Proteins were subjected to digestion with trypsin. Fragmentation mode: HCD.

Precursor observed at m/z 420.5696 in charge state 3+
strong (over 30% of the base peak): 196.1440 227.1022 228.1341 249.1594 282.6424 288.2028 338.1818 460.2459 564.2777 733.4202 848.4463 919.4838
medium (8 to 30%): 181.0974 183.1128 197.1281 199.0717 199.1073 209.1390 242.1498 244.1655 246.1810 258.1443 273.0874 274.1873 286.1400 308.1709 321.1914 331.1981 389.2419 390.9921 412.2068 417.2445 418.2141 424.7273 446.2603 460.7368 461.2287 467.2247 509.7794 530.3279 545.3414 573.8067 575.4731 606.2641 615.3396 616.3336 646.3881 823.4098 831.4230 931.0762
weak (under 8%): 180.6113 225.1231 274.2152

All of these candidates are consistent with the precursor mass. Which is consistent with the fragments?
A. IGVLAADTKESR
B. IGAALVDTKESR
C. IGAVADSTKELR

The answer is C. Compare the matched b and y ions: 1 for A, 3 for B and 12 for C.

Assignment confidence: 99%
Ions assigned:
- int(GAV), 228.1341
- b3, 242.1498
- int(VAD), 286.1400
- y2, 288.2028
- y3, 417.2445
- y7++, 424.7273
- y8++, 460.2459
- y9++, 509.7794
- y4, 545.3414
- y11++, 573.8067
- y5, 646.3881
- y6, 733.4202
- y7-NH3, 831.4230
- y7, 848.4463
- y8, 919.4838